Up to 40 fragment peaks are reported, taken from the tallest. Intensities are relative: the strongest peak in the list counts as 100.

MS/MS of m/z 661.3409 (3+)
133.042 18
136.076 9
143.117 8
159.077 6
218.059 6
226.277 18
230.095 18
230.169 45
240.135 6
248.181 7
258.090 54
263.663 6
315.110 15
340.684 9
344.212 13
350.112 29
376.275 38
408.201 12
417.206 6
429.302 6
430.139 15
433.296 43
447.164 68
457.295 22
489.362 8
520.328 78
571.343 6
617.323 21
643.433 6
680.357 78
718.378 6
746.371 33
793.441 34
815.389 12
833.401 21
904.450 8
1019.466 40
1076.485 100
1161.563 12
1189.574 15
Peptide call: [TMT6plex]-NLC[Carbamidomethyl]ESADGILC[Carbamidomethyl]SGK[TMT6plex]
Posterior probability: 99%
Other contenders: none
Mods: a TMT 6/10/11-plex tag on the N-terminus, carbamidomethylation on C3, carbamidomethylation on C11 and a TMT 6/10/11-plex tag on K14; Chemical formula: C76[13C]8H142N20[15N]2O28S2; Calculated mass: 1981.0014 Da; Precursor mass error: -0.3 ppm; Matched intensity: 68%; Observed mass: 1981.001 Da; Stretches of unproven order: none
Peak annotations:
133.042 18 immonium C(cam)
136.076 9 ?
143.117 8 ?
159.077 6 int(SA)
218.059 6 ?
226.277 18 ?
230.095 18 ?
230.169 45 cleaved tag
240.135 6 ?
248.181 7 ?
258.090 54 ?
263.663 6 ?
315.110 15 ?
340.684 9 y_4++
344.212 13 b_1+
350.112 29 ?
376.275 38 y_1+
408.201 12 ?
417.206 6 ?
429.302 6 a_2+
430.139 15 ?
433.296 43 y_2+
447.164 68 ?
457.295 22 b_2+
489.362 8 ?
520.328 78 y_3+
571.343 6 ?
617.323 21 b_3+
643.433 6 ?
680.357 78 y_4+
718.378 6 a_4+
746.371 33 b_4+
793.441 34 y_5+
815.389 12 b_5-H2O+
833.401 21 b_5+
904.450 8 b_6+
1019.466 40 b_7+
1076.485 100 b_8+
1161.563 12 ?
1189.574 15 b_9+

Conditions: Taxonomy: Homo sapiens. Recorded for this sample: strain: SaOS-2; material: osteosarcoma cells; tmt mix: MST4 overexpression and empty vector control, three replicates each. The peptides result from digestion with trypsin. How were the spectra acquired? On Orbitrap Fusion, using HCD.